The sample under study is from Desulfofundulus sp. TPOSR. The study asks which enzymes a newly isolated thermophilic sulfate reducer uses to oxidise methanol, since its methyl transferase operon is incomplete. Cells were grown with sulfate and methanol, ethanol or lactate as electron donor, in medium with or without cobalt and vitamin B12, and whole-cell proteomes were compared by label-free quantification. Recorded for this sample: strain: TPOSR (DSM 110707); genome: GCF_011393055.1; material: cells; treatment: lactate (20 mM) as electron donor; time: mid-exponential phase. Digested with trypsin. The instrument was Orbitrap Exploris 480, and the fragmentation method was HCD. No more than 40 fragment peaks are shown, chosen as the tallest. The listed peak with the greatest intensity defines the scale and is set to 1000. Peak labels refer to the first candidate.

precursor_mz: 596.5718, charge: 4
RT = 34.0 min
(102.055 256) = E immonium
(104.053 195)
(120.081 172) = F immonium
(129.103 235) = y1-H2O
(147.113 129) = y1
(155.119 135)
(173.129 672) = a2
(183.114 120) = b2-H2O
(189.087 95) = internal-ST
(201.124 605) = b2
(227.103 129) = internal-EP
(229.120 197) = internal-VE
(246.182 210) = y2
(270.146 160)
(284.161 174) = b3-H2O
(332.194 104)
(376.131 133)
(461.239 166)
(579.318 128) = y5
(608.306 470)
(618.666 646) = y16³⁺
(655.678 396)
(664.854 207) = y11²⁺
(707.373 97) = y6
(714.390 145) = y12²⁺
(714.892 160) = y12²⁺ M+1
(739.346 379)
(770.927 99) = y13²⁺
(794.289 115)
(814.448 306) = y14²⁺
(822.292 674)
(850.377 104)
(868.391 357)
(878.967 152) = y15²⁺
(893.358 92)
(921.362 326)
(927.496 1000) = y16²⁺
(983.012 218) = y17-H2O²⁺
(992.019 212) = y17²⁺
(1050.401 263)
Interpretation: LSTVEPESLVHDLQKQGFEVK
Certainty: firm, 99%
Could also be: none
Modifications: none
Elemental formula: C106H171N27O35
Calculated monoisotopic mass: 2382.2431 Da
Mass error: +6.3 ppm
Share of listed intensity explained: 61%
Cleavages seen: 12 of 20
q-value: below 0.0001
Measured neutral mass: 2382.258 Da